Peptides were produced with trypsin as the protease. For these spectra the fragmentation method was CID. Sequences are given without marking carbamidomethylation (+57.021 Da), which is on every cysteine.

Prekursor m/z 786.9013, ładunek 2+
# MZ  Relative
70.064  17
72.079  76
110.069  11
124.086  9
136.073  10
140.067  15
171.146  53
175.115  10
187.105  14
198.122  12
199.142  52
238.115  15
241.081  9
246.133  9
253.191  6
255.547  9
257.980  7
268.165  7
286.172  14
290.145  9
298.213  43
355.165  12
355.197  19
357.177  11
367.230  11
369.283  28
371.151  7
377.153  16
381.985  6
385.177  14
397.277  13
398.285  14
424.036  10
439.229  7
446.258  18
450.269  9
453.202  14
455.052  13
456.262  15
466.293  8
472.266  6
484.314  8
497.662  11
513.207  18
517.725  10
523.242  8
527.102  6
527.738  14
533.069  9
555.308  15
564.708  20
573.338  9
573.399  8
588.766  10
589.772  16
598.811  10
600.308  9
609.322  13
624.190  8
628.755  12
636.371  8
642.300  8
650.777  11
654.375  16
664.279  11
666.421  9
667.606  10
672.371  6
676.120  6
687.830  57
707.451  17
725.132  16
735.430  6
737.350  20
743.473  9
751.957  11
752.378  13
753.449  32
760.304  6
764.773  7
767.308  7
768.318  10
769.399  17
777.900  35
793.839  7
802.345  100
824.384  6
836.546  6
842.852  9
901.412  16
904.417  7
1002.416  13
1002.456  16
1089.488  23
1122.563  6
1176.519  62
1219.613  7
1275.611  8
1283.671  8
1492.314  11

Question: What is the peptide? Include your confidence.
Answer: VVVVSSTVPDHYDR
Match confidence: 99%

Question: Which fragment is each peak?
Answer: 290.15 y2+; 453.20 y3+; 802.35 y6+; 901.41 y7+; 1002.46 y8+; 1089.49 y9+; 1176.52 y10+; 588.77 y10++; 1275.61 y11+; 687.83 y12++; 199.14 b2+; 298.21 b3+; 397.28 b4+; 484.31 b5+; 1283.67 b12+; 466.29 b5-H2O+; 654.38 b7-H2O+; 753.45 b8-H2O+; 171.15 a2+; 369.28 a4+; 777.90 parent-H2O++; 187.11 VS internal; 268.17 VVS-H2O internal; 286.17 VVS internal; 513.21 PDHY internal; 70.06 P immonium; 72.08 V immonium; 110.07 H immonium; 136.07 Y immonium

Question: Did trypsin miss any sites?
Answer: Missed sites: 0.

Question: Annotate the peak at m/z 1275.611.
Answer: The peak at m/z 1275.611 is the ion y11+, which here means the last 11 residues (VSSTVPDHYDR), charge 1+.